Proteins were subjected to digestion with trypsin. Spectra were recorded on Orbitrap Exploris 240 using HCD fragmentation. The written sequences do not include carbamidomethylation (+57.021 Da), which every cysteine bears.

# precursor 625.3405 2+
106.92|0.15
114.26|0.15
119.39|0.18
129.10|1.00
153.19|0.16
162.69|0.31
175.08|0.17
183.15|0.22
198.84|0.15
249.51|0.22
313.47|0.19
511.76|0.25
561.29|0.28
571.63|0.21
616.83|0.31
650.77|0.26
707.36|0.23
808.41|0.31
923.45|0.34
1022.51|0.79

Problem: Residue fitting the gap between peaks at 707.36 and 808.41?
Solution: Gap of 101.05 observed, consistent with residue mass 101.05 for threonine (T).

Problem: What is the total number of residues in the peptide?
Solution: Its length is 11 residues.

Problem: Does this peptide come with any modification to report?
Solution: Negative.

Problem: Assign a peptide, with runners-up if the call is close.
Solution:
#1 KVVDTTKESSR (almost certain)

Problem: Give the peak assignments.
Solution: y9^2+ (511.76), y10^2+ (561.29), precursor-17^2+ (616.83), y6 (707.36), y7 (808.41), y8 (923.45), y9 (1022.51)

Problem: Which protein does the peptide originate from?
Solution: Treacle protein (TCOF1, Q13428), residues 1329 to 1339.